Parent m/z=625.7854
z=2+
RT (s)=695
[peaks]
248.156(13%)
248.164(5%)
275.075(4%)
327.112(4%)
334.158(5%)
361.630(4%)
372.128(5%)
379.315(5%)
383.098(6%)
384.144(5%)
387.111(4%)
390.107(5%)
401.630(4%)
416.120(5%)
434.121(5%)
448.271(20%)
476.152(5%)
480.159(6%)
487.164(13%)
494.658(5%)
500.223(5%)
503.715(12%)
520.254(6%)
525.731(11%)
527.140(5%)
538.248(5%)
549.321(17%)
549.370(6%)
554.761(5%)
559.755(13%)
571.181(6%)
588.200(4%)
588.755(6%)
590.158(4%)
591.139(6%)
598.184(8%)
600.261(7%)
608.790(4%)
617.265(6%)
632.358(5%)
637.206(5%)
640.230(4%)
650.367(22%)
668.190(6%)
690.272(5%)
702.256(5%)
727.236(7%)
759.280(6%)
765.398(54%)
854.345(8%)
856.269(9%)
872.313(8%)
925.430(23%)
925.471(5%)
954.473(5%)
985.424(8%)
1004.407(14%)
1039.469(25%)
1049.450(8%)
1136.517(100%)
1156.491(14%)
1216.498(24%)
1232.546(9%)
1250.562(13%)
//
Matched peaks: [(248.164, "y(2)"), (390.107, "int NC[+57.0215]D"), (448.271, "y(4)"), (549.321, "y(5)"), (559.755, "y(10)-H2O^2+"), (617.265, "precursor-NH3^2+"), (632.358, "y(6)-H2O"), (650.367, "y(6)"), (702.256, "b(6)"), (765.398, "y(7)"), (872.313, "b(8)-H2O"), (925.430, "y(8)"), (1039.469, "y(9)"), (1136.517, "y(10)"), (1250.562, "precursor")]
First choice: NPNC[+57.0215]DTTSLTK, 99%
Modifications: carbamidomethylation on C4
Molecular formula: C49H83N15O21S
Calculated mass: 1249.5609 Da
Error: -3.7 ppm
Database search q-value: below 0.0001
Protein match: Complement C3-like (LOC116042833, A0A8C9X3F2)
Observed mass: 1249.556 Da
Order taken from the database: S8-L9, T10-K11

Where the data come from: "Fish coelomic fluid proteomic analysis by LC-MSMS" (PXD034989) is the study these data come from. Proteins were subjected to digestion with trypsin. Spectrometer: timsTOF Pro.